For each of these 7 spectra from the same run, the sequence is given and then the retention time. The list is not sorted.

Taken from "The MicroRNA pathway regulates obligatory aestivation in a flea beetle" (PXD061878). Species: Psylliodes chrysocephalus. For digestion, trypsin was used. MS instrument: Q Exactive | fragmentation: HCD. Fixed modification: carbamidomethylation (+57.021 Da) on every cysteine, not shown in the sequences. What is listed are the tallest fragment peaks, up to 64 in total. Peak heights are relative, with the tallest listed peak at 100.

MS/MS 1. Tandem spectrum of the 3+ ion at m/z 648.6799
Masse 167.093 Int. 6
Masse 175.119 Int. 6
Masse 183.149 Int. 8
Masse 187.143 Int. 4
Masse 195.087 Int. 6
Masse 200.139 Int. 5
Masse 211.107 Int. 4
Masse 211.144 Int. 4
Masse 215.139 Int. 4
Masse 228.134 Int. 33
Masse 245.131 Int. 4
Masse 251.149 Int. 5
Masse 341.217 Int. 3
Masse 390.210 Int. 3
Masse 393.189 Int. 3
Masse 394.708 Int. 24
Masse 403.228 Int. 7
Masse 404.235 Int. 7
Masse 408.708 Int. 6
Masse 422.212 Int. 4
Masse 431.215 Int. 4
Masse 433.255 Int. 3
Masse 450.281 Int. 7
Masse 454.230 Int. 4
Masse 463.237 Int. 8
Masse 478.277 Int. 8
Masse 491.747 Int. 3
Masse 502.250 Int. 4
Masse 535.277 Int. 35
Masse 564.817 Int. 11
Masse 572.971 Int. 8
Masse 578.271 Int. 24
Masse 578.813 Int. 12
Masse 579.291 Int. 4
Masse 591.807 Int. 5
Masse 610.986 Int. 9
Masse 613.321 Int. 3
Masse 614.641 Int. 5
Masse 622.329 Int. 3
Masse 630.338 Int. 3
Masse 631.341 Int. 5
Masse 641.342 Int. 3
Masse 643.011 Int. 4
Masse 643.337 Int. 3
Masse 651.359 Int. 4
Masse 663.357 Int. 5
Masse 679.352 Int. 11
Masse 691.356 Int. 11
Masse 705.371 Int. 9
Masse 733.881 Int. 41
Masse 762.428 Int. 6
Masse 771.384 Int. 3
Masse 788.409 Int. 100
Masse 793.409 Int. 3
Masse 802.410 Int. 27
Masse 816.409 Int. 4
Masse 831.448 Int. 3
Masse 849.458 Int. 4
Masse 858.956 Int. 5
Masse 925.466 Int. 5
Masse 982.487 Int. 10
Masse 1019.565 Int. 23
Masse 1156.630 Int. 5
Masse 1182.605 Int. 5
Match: INIHGGAVSLGHPIGMSGAR
Match confidence: high, 99%
Fragment ions: y1 at 175.119 | y4 at 390.210 | y6 at 578.271 | y7 at 691.356 | y8 at 788.409 | y8++ at 394.708 | y9 at 925.466 | y9++ at 463.237 | y10 at 982.487 | y10++ at 491.747 | y12 at 1182.605 | y12++ at 591.807 | y13++ at 641.342 | y15++ at 705.371 | y16++ at 733.881 | y17++ at 802.410 | y17+++ at 535.277 | y18++ at 858.956 | y18+++ at 572.971 | y19+++ at 610.986 | b2 at 228.134 | b3 at 341.217 | b4 at 478.277 | b7 at 663.357 | b8 at 762.428 | b9 at 849.458 | b11 at 1019.565 | b12 at 1156.630 | b12++ at 578.813 | y8-NH3 at 771.384 | y9-H2O++ at 454.230 | y17-H2O++ at 793.409 | b2-NH3 at 211.107 | b9-H2O at 831.448 | a2 at 200.139 | a4 at 450.281 | internal HG-CO at 167.093 | internal PI-CO at 183.149 | internal HG at 195.087 | internal PI at 211.144 | internal IH at 251.149 | internal NIHG at 422.212
Retention time: 30.6 min

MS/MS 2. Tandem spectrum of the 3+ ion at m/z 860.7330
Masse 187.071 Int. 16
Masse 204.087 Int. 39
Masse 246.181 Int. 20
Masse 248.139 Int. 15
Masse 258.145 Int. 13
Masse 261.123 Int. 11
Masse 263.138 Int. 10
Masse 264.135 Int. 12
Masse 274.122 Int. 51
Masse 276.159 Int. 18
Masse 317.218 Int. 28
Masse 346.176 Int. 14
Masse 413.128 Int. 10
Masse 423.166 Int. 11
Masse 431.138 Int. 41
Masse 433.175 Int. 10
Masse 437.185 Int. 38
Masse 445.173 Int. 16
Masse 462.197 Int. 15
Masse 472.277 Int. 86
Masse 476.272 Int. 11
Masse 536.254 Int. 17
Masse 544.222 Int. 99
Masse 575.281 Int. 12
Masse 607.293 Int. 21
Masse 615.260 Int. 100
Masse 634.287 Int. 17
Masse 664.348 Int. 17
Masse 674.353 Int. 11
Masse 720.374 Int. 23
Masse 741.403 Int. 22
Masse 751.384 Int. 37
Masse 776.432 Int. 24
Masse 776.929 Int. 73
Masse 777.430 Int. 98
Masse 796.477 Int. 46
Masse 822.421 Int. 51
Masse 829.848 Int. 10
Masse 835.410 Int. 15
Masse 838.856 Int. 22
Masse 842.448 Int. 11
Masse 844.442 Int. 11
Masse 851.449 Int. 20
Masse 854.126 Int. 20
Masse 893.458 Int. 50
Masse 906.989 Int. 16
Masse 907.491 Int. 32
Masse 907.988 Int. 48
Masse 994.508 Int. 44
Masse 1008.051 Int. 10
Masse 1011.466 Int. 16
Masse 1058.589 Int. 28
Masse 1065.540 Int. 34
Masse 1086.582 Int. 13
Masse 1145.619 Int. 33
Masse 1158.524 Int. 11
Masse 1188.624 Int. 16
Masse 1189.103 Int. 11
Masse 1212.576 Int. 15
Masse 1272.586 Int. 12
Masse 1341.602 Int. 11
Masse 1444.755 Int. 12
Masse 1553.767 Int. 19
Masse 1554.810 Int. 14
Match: LCYVALDFEQEM[Oxidation]ATAASSTSLEK
Match confidence: high, 99%
Fragment ions: y2 at 276.159 | y4 at 476.272 | y6 at 664.348 | y7 at 751.384 | y8 at 822.421 | y9 at 893.458 | y10 at 994.508 | y11 at 1065.540 | y12 at 1212.576 | b2 at 274.122 | b3 at 437.185 | b4 at 536.254 | b5 at 607.293 | b6 at 720.374 | b7 at 835.410 | y2-H2O at 258.145
Retention time: 62.7 min

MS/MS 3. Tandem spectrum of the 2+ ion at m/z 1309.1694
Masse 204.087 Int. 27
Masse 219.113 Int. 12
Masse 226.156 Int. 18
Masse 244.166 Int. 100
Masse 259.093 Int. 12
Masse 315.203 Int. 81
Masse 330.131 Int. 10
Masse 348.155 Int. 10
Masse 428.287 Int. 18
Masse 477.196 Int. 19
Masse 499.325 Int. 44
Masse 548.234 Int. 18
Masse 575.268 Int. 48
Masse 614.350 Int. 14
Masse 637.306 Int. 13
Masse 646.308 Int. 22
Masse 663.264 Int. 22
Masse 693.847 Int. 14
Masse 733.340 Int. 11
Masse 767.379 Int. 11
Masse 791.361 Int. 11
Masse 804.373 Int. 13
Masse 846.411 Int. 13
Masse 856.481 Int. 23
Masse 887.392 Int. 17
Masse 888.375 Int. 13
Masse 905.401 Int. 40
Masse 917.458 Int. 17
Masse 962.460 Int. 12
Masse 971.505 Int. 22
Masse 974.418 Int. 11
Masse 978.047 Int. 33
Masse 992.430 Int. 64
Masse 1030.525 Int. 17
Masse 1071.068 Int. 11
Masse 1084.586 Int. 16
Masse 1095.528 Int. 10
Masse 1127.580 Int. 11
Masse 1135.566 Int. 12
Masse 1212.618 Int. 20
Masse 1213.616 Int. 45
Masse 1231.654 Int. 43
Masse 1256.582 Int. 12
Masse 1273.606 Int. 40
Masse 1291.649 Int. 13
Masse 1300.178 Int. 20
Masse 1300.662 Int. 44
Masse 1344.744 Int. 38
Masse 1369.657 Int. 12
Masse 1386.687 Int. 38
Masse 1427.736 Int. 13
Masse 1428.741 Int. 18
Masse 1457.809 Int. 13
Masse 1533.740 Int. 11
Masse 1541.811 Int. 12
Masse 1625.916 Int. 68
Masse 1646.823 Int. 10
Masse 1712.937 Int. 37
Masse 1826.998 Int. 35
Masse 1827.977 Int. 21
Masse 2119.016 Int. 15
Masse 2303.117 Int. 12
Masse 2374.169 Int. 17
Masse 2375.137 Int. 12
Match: AFEEADKNSPAIIFIDELDAIAPK
Match confidence: high, 99%
Fragment ions: y2 at 244.166 | y3 at 315.203 | y4 at 428.287 | y5 at 499.325 | y6 at 614.350 | y8 at 856.481 | y9 at 971.505 | y10 at 1084.586 | y11 at 1231.654 | y12 at 1344.744 | y13 at 1457.809 | y15 at 1625.916 | y16 at 1712.937 | y17 at 1826.998 | y18++ at 978.047 | y20++ at 1071.068 | b2 at 219.113 | b3 at 348.155 | b4 at 477.196 | b5 at 548.234 | b6 at 663.264 | b7 at 791.361 | b8 at 905.401 | b9 at 992.430 | b12 at 1273.606 | b12++ at 637.306 | b13 at 1386.687 | b13++ at 693.847 | b14 at 1533.740 | b14++ at 767.379 | b15 at 1646.823 | b19 at 2119.016 | b20++ at 1095.528 | b21 at 2303.117 | b22 at 2374.169 | y2-H2O at 226.156 | b8-H2O at 887.392 | b8-NH3 at 888.375 | b9-H2O at 974.418 | b12-NH3 at 1256.582 | b13-NH3 at 1369.657 | p-H2O++ at 1300.178 | p-NH3++ at 1300.662 | internal EE at 259.093 | internal EEA at 330.131
Retention time: 83.2 min

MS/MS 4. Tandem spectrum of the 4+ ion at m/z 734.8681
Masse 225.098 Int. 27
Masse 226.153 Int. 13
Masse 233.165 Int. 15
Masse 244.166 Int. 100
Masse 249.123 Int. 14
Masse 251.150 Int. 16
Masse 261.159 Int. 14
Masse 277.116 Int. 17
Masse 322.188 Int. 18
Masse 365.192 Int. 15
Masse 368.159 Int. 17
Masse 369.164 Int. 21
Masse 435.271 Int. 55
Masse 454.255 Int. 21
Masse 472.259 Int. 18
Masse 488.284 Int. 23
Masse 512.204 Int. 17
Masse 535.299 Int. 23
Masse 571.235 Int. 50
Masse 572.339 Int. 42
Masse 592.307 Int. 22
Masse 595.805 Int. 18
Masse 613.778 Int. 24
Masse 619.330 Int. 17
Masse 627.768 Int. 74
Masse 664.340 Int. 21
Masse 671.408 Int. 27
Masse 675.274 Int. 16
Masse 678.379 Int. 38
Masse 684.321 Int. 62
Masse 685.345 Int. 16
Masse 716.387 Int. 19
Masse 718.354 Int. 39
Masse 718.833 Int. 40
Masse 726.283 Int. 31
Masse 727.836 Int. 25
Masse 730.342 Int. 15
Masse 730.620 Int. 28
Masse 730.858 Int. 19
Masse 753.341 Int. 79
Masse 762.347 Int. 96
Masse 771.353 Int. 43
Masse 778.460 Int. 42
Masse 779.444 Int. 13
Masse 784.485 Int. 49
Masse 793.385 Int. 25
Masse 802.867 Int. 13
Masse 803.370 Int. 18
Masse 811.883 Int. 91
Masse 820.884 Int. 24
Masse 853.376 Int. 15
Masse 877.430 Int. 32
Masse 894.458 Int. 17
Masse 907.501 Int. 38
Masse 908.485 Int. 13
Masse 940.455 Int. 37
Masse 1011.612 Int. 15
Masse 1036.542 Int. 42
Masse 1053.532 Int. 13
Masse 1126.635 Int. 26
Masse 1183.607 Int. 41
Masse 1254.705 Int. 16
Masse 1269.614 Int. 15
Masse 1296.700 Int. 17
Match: HSSAEYHTNNLLSSVLFEEGINHIPK
Match confidence: high, 99%
Fragment ions: y2 at 244.166 | y7 at 778.460 | y8 at 907.501 | y8++ at 454.255 | y9 at 1036.542 | y10 at 1183.607 | y10++ at 592.307 | y11 at 1296.700 | b2 at 225.098 | b5 at 512.204 | b6 at 675.274 | b10++ at 571.235 | b12++ at 684.321 | b13++ at 727.836 | b14++ at 771.353 | b15++ at 820.884 | b16++ at 877.430 | y2-H2O at 226.153 | b13-H2O++ at 718.833 | b14-H2O++ at 762.347 | b15-H2O++ at 811.883 | p-NH3++++ at 730.620 | internal LF-CO at 233.165 | internal FE-CO at 249.123 | internal HI at 251.150 | internal LF at 261.159 | internal FE at 277.116 | internal INH at 365.192
Retention time: 54.7 min

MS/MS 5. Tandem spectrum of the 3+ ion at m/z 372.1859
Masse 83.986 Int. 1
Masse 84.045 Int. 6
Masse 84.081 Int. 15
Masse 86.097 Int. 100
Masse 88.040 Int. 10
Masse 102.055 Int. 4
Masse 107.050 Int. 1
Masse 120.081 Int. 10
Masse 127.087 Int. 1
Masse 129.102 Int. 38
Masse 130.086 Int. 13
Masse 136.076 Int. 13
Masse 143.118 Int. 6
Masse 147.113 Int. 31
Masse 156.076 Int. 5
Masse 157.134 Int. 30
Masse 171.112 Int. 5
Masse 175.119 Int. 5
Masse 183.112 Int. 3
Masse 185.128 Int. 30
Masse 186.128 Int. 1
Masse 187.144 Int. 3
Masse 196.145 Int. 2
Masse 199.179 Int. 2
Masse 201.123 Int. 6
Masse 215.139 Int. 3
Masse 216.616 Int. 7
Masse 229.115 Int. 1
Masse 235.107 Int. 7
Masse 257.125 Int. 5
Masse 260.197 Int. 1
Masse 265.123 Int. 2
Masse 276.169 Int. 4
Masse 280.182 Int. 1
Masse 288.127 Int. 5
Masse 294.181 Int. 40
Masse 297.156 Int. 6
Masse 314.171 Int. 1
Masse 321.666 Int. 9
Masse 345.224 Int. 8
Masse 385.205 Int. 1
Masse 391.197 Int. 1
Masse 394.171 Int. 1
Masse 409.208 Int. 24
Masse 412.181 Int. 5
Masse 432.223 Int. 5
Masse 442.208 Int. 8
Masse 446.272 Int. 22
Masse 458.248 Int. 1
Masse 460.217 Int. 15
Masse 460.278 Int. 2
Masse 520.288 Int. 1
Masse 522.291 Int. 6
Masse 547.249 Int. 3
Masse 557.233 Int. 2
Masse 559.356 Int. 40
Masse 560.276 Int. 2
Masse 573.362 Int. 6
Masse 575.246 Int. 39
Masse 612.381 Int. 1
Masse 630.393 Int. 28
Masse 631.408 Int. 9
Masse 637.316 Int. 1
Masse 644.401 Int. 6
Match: EGKYDLDFK
Match confidence: high, 99%
Fragment ions: y1 at 147.113 | y2 at 294.181 | y3 at 409.208 | y4 at 522.291 | y5 at 637.316 | y1-H2O at 129.102 | y1-NH3 at 130.086 | y2-H2O at 276.169 | y3-H2O at 391.197 | b3-H2O at 297.156 | b4-H2O at 460.217 | b5-H2O at 575.246 | b5-H2O++ at 288.127 | a1 at 102.055 | E-H2O immonium at 84.045 | K-NH3 immonium at 84.081 | L/I immonium at 86.097 | D immonium at 88.040 | F immonium at 120.081 | Y immonium at 136.076
Probable co-eluting peptide: IALTVAR, charge 2, m/z 372.24; its peaks: y1 at 175.119 | b2 at 185.128 | y3 at 345.224 | y4 at 446.272 | y5 at 559.356 | y6 at 630.393
Retention time: 24.7 min

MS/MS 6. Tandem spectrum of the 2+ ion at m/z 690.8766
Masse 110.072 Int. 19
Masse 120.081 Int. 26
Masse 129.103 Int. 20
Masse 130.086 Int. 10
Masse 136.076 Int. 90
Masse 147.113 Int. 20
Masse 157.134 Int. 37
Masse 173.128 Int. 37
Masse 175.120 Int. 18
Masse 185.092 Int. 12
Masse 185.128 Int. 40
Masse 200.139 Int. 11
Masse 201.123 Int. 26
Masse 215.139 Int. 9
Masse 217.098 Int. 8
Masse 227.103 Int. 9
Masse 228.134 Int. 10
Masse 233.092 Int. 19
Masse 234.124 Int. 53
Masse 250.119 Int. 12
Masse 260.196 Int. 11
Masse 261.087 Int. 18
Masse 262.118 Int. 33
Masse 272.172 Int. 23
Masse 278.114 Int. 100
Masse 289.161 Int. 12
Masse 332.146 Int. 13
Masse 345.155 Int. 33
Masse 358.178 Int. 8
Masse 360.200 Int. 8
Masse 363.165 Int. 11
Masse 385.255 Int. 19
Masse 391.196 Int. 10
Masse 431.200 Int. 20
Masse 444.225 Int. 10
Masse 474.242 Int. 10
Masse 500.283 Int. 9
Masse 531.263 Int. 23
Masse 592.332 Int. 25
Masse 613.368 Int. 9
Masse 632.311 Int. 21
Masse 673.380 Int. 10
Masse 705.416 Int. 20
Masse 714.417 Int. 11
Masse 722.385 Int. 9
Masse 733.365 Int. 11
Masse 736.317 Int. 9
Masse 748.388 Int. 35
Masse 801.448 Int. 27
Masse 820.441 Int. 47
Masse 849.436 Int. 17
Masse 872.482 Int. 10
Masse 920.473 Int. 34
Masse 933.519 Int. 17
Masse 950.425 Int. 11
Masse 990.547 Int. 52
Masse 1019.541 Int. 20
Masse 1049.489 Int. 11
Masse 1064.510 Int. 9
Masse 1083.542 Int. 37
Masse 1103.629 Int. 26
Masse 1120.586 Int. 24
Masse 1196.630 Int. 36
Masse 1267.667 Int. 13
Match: YNLGIDIGTTSVK
Match confidence: fairly high, 90%
Fragment ions: y1 at 147.113 | y6 at 592.332 | y7 at 705.416 | y8 at 820.441 | y9 at 933.519 | y10 at 990.547 | y11 at 1103.629 | b2 at 278.114 | b3 at 391.196 | y1-H2O at 129.103 | y1-NH3 at 130.086 | b2-NH3 at 261.087 | a2 at 250.119 | Y immonium at 136.076
Probable co-eluting peptide: NFTVATPEEFVK, charge 2, m/z 691.35; its peaks: b2 at 262.118 | b3 at 363.165 | y6 at 748.388 | y7 at 849.436 | y8 at 920.473 | y9 at 1019.541 | y10 at 1120.586
Retention time: 48.9 min

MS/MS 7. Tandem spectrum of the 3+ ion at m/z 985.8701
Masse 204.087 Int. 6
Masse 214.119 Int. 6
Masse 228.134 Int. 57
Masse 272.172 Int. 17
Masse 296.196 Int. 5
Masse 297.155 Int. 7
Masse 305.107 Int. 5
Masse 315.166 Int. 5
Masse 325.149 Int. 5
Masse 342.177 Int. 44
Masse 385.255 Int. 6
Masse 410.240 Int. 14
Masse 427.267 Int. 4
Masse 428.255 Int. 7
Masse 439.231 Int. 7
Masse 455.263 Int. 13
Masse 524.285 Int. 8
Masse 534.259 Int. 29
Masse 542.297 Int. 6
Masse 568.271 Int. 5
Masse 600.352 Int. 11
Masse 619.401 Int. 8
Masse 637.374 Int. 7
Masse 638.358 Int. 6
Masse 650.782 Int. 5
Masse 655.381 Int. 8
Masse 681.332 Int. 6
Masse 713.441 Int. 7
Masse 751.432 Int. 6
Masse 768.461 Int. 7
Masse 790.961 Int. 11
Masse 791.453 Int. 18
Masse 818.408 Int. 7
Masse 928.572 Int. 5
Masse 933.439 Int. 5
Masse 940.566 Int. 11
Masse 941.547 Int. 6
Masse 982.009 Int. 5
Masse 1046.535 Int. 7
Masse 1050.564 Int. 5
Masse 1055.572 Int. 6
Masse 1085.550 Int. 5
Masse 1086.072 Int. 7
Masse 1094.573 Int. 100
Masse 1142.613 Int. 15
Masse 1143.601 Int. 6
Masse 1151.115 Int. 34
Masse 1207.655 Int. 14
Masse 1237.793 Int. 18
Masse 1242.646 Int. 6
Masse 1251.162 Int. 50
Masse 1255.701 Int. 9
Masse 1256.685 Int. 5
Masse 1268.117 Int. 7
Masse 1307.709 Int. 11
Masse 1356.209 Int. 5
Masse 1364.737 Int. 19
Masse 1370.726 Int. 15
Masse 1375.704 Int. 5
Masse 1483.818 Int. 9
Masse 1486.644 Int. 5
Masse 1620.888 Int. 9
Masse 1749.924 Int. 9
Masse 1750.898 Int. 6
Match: NINISLLPQNVEHLDLSDNLLSQIPR
Match confidence: high, 99%
Fragment ions: y2 at 272.172 | y3 at 385.255 | y5 at 600.352 | y6 at 713.441 | y8 at 940.566 | y9 at 1055.572 | y10 at 1142.613 | y11 at 1255.701 | y12 at 1370.726 | y13 at 1483.818 | y14 at 1620.888 | y15 at 1749.924 | y17++ at 982.009 | y19++ at 1094.573 | y20++ at 1151.115 | y21++ at 1207.655 | y22++ at 1251.162 | y23++ at 1307.709 | y24++ at 1364.737 | b2 at 228.134 | b3 at 342.177 | b4 at 455.263 | b5 at 542.297 | b6 at 655.381 | b7 at 768.461 | y19-H2O++ at 1085.550 | y19-NH3++ at 1086.072 | y22-NH3++ at 1242.646 | y24-NH3++ at 1356.209 | b3-NH3 at 325.149 | b5-H2O at 524.285 | b6-H2O at 637.374 | b6-NH3 at 638.358 | b7-NH3 at 751.432 | a4 at 427.267 | internal NV at 214.119 | internal NIS-H2O at 297.155 | internal NIS at 315.166 | internal PQNV at 439.231 | internal PQNVE at 568.271
Retention time: 79.7 min